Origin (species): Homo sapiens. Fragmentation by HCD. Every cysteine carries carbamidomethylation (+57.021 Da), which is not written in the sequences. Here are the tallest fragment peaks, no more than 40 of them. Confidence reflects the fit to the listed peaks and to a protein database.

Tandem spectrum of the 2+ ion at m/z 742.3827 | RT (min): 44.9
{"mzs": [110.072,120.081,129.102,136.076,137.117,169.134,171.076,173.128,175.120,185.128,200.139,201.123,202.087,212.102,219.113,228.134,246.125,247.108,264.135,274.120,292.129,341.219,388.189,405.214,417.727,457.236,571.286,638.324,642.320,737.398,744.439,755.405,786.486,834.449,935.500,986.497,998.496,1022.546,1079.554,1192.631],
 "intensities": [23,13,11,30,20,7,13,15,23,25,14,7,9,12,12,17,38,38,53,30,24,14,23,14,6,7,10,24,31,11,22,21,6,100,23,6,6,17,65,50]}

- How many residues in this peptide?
  14 residues.

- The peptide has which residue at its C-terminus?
  The residue is arginine (R).

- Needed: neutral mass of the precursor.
  The m/z less the proton mass (1.00728), all multiplied by 2, is 1482.751 Da.

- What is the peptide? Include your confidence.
  QYLGSTPVGSGVYR
How sure: 99%

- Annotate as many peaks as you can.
  136.076 immonium Y; 175.120 y_1; 264.135 a_2; 274.120 b_2-H2O; 292.129 b_2; 388.189 b_3-NH3; 405.214 b_3; 417.727 y_8++; 638.324 y_6; 737.398 y_7; 834.449 y_8; 935.500 y_9; 1022.546 y_10; 1079.554 y_11; 1192.631 y_12

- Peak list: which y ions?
  y1, y6, y7, y8, y9, y10, y11 and y12.